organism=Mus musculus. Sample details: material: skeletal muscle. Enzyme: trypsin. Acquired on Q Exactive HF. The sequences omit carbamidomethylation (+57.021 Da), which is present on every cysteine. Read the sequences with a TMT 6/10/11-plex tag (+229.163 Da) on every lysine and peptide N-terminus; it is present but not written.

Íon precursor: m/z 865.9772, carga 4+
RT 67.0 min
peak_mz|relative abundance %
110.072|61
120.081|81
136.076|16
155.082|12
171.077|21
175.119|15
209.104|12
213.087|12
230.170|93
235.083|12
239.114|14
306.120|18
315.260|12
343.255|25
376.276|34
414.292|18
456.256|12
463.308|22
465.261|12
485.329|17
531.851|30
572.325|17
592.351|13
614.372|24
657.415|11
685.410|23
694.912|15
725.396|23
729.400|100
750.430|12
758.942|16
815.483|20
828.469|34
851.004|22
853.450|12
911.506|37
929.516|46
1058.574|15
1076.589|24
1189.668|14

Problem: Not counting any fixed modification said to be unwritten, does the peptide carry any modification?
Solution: Yes, oxidation on M19.

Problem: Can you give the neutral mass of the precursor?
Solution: The m/z less the proton mass (1.00728), all multiplied by 4, is 3459.880 Da.

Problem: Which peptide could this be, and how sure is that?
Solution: LAAEDVTFIGPDTHAIQAM[+15.9949]GDKIESK
Posterior probability: 0.99

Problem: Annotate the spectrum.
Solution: [(110.07, "immonium H"), (120.08, "immonium F"), (155.08, "int GP"), (209.10, "int HA"), (213.09, "int PD"), (230.17, "intact tag"), (239.11, "int TH"), (315.26, "a1"), (343.26, "b1"), (376.28, "y1"), (414.29, "b2"), (463.31, "y2"), (485.33, "b3"), (531.85, "y5^2"), (592.35, "y3"), (614.37, "b4"), (729.40, "b5"), (828.47, "b6"), (929.52, "b7"), (1058.57, "b8-H2O"), (1076.59, "b8"), (1189.67, "b9")]